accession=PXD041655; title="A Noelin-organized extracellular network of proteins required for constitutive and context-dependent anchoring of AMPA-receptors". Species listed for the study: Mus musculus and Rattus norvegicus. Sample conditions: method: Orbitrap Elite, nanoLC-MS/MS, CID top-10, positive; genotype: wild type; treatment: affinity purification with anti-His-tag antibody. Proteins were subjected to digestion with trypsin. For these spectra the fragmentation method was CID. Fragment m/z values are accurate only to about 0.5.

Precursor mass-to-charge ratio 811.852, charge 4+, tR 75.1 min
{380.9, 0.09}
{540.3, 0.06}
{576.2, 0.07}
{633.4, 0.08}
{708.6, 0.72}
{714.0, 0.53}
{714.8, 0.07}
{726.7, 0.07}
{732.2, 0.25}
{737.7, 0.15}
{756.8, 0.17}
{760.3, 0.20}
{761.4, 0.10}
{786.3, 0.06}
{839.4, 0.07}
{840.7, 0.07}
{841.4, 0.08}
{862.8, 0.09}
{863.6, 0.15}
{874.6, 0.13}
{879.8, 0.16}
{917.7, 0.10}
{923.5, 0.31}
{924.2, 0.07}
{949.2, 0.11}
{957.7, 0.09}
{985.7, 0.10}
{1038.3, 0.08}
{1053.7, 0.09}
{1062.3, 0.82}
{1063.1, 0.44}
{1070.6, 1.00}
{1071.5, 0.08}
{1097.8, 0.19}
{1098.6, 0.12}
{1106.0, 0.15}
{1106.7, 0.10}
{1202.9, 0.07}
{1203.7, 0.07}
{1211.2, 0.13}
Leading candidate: FGSWM(+15.99)TDPLAPEGDNRVWYMDGYHNNR
ID confidence: 0.90
Could also be: none found
PTMs: oxidation on M5; Formula: C143H198N40O44S2; Theoretical neutral mass: 3243.3927 Da; Explained intensity: 44%; Backbone bonds with an ion: 10 of 26; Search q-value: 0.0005; Observed mass: 3243.379 Da
Identified fragments:
ion	m/z
y17^2	1062.3
y17^3	708.6
y23^3	923.5
y18^3	732.2
y6	760.3
y18^2	1097.8
y15^2	949.2
y6 iso1	761.4
y6^2	380.9
y13^2	862.8
y15^3	633.4
b7	841.4
b18^2	1038.3
y20^2	1202.9
y21^3	840.7
y4	540.3